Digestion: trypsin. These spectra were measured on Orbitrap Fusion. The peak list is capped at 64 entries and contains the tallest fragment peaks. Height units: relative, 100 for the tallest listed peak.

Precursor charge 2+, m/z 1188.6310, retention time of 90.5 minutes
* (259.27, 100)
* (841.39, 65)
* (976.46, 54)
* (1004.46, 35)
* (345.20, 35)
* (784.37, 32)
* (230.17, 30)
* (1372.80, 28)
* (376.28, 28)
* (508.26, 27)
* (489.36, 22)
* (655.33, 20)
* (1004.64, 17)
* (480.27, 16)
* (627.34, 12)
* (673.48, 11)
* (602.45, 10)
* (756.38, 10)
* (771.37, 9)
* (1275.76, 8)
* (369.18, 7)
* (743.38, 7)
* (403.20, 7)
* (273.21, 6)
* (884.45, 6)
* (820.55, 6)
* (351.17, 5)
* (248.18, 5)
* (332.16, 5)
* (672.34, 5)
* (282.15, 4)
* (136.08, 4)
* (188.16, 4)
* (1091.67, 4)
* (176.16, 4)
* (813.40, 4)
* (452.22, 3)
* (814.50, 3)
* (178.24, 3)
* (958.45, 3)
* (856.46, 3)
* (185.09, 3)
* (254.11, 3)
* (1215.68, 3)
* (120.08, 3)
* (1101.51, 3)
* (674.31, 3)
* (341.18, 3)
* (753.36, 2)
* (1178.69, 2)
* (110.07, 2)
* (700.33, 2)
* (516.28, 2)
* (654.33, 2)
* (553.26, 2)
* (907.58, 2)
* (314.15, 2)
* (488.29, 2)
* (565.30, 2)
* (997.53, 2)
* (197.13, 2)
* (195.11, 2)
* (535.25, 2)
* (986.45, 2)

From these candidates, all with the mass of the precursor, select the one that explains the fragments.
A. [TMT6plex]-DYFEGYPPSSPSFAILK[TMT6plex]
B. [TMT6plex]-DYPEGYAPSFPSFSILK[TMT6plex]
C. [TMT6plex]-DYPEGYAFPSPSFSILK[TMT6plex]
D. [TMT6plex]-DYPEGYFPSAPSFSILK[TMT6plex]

[TMT6plex]-DYFEGYPPSSPSFAILK[TMT6plex], labeled A. Matched b and y ions per candidate: 18 for A, 5 for B, 5 for C and 9 for D.

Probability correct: 99%
Identified fragments: 120.08 immonium F | 136.08 immonium Y | 185.09 int(PS) | 195.11 int(PP) | 230.17 whole tag | 282.15 int(PPS) | 314.15 int(PSF-H2O) | 332.16 int(PSF) | 345.20 b1 | 369.18 int(PPSS) | 376.28 y1 | 403.20 int(PSFA) | 480.27 a2 | 489.36 y2 | 508.26 b2 | 516.28 int(PSFAI) | 553.26 int(PPSSPS) | 602.45 y3 | 627.34 a3 | 655.33 b3 | 673.48 y4 | 756.38 a4 | 784.37 b4 | 813.40 a5 | 820.55 y5 | 841.39 b5 | 907.58 y6 | 976.46 a6 | 986.45 b6-H2O | 1004.46 b6 | 1004.64 y7 | 1091.67 y8 | 1101.51 b7 | 1178.69 y9 | 1275.76 y10 | 1372.80 y11